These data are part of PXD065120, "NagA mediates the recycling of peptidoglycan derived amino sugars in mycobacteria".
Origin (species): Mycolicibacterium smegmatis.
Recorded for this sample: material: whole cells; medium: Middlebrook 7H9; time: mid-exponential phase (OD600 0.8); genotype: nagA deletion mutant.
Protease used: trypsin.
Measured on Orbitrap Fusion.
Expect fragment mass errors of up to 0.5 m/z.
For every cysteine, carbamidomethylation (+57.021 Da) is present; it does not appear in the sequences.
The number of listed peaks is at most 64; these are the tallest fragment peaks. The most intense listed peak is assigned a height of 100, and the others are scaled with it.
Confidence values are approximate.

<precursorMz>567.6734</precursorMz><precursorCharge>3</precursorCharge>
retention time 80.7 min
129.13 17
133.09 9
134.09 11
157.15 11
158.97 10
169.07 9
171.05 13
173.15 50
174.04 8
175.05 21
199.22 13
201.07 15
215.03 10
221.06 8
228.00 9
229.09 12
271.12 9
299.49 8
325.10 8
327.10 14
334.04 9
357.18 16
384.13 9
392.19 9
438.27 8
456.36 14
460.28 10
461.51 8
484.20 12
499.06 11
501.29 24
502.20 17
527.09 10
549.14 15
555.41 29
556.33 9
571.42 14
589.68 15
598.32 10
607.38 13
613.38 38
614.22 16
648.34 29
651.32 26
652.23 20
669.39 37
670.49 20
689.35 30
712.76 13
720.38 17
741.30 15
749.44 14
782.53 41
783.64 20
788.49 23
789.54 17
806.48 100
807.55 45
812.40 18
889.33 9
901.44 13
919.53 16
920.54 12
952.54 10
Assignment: KVVEVNLIGTFNVIR - confident
PTMs: none
Elemental formula: C78H133N21O21
Calculated monoisotopic mass: 1699.9985 Da
Error: -0.1 ppm
Share of listed intensity explained: 43%
Cleavages seen: 9 of 14
Species: Mycolicibacterium smegmatis
Order taken from the database: K1-E4, N12-I14
Explained peaks:
157.15: y1-H2O
175.05: y1
325.10: y5^2
392.19: b7^2
438.27: b4-H2O
456.36: b4
460.28: y8^2
501.29: y4
555.41: b5
556.33: b5 iso1
648.34: y5
669.39: b6
670.49: b6 iso1
749.44: y6
782.53: b7
783.64: b7 iso1
806.48: y7
807.55: y7 iso1
919.53: y8
920.54: y8 iso1
952.54: b9